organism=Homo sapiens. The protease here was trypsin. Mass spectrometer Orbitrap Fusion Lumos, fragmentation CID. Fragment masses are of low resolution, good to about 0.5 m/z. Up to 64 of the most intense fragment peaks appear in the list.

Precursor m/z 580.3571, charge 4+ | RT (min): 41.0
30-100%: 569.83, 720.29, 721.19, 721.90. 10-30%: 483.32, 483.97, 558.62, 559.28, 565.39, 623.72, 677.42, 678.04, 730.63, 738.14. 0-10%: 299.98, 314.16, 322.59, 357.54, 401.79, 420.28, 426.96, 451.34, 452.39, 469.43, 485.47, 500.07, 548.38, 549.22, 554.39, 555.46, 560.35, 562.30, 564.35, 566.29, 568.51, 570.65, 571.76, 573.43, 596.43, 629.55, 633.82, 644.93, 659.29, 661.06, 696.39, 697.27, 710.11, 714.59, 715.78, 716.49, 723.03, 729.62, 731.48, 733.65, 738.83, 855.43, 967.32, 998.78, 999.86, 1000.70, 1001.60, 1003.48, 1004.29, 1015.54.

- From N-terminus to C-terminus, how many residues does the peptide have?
  A total of 9 residues.

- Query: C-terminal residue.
  Lysine [K].

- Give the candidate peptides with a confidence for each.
  [TMTpro]-DK[TMTpro]IPEEK[TMTpro]DK[TMTpro] (almost certain, 99%)

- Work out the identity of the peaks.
  - b1, 420.28
- y1, 451.34
- b3(2+), 483.32
- y3(2+), 500.07
- y2-18, 548.38
- y4(2+), 564.35
- b5(2+), 596.43
- b8(3+), 623.72
- y8(3+), 633.82
- b6(2+), 661.06
- y6(2+), 677.42
- y3, 998.78

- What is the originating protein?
  Microtubule-associated protein 1A (MAP1A, P78559), residues 1447 to 1455.

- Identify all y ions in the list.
  y1, y3, y4, y6 and y8.

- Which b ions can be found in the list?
  b1, b3, b5, b6 and b8.

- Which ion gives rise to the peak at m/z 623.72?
  The peak at m/z 623.72 is b8(3+): the first 8 residues (DKIPEEKD), charge 3+.